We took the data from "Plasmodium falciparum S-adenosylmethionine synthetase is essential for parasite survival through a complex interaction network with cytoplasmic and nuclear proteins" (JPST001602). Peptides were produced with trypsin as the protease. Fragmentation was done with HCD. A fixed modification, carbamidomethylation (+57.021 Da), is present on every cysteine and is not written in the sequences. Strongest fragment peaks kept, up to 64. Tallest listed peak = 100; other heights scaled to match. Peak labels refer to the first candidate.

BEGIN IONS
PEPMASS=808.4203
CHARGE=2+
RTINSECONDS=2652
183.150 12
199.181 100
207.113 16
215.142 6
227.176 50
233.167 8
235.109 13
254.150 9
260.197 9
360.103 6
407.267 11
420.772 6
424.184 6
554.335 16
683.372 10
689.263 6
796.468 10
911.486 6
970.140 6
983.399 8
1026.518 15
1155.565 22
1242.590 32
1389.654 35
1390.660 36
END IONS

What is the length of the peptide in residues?
Residue count: 13.

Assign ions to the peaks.
260.197 is y2; 407.267 is y3; 554.335 is y4; 683.372 is y5; 796.468 is y6; 911.486 is y7; 1026.518 is y8; 1155.565 is y9; 1242.590 is y10; 1389.654 is y11; 227.176 is b2; 199.181 is a2; 207.113 is internal-FS-28; 235.109 is internal-FS; 360.103 is internal-EDD; 424.184 is internal-EFF; 1390.660 is y11 iso1

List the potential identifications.
LIFSEDDIEFFIK (very strong)

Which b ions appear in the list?
b2.

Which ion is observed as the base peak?
Identity of m/z 199.181: a2 - the first 2 residues (LI), charge 1+, minus CO.

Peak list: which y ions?
y2, y3, y4, y5, y6, y7, y8, y9, y10 and y11.